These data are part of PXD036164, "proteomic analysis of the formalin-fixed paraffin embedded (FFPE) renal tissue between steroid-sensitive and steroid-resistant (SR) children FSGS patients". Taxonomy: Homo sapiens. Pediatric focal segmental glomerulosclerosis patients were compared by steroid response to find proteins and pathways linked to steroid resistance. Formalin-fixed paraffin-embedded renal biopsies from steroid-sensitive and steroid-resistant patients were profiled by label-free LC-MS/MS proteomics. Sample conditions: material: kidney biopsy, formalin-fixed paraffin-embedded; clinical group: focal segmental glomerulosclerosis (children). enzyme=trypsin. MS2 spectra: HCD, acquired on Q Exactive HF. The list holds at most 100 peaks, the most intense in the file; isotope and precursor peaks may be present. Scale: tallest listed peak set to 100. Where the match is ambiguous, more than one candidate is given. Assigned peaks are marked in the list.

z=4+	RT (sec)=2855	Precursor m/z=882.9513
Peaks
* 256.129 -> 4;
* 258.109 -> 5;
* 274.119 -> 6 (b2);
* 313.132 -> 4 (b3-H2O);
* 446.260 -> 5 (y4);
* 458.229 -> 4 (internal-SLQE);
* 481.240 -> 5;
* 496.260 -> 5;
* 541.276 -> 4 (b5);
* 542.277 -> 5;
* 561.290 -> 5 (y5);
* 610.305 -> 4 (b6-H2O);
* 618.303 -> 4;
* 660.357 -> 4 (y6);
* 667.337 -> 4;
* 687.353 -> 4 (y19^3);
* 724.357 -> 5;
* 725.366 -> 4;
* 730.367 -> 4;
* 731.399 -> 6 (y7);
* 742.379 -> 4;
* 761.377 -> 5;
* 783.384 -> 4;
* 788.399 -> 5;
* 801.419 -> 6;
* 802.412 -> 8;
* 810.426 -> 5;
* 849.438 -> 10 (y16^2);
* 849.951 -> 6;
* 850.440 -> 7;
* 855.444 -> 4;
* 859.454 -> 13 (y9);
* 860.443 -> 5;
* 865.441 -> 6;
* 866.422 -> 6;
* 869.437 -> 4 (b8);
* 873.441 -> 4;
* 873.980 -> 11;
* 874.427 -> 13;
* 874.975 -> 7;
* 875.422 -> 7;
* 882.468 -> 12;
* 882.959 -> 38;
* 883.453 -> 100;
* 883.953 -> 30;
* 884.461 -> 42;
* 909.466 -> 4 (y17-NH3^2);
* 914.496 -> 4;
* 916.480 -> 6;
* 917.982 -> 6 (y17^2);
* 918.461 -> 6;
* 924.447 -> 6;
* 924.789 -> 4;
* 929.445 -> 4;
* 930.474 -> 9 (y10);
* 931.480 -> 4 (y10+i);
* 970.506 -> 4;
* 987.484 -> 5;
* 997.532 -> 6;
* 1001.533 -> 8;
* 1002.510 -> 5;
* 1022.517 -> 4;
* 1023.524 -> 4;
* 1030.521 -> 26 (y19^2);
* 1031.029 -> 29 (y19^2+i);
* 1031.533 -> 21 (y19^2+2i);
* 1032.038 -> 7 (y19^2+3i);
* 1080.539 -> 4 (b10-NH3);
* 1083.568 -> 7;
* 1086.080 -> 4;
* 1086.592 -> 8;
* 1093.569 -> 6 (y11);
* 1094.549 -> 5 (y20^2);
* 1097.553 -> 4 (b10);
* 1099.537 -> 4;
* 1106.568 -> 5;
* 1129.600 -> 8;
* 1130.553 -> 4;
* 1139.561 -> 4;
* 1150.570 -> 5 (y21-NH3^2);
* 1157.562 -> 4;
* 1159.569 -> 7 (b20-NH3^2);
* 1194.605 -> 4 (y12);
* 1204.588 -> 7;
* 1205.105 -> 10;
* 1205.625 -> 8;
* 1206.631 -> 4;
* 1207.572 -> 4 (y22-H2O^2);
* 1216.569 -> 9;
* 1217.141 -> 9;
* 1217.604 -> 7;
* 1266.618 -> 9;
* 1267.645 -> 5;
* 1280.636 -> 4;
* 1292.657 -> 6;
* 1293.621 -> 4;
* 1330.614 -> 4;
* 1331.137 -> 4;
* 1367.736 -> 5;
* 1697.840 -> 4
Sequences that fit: {"WSGPLSLQEVDEQPQHPLH(+57.02)VTYAGAAVDELGK": "65%", "other": "35%"}
Measured neutral mass: 3527.776 Da